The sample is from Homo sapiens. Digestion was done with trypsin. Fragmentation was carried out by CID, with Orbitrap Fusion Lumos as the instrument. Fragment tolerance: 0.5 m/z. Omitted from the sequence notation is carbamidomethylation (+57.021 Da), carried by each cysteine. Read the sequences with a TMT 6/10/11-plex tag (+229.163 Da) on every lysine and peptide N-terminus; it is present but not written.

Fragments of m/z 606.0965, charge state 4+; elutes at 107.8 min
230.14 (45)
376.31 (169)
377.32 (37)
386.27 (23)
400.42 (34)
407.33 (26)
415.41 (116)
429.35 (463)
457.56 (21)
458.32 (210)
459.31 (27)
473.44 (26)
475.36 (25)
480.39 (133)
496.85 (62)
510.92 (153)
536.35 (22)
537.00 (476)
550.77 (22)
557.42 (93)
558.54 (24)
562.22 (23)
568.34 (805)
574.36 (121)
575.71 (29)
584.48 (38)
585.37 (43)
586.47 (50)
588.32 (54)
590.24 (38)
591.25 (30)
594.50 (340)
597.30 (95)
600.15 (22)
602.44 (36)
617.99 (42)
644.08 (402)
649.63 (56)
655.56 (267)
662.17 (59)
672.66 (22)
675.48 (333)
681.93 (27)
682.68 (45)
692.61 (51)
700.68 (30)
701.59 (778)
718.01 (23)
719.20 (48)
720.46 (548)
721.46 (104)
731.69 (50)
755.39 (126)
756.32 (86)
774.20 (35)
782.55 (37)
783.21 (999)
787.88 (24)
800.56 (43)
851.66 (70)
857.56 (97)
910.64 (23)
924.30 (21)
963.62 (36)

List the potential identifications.
IDVYHYDVDIKPEK, probability 99%

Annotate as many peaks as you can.
376.31	y1
602.44	y3
480.39	y4++
537.00	y5++
594.50	y6++
644.08	y7++
701.59	y8++
783.21	y9++
851.66	y10++
655.56	y12+++
458.32	b2
557.42	b3
720.46	b4
857.56	b5
429.35	b5++
510.92	b6++
617.99	b8++
675.48	b9++
910.64	b11++
568.34	b7++ or y10+++
377.32	y1 iso1
459.31	b2 iso1
558.54	b3 iso1
721.46	b4 iso1

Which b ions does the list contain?
b2, b3, b4, b5, b6, b8, b9 and b11.

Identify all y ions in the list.
y1, y3, y4, y5, y6, y7, y8, y9, y10 and y12.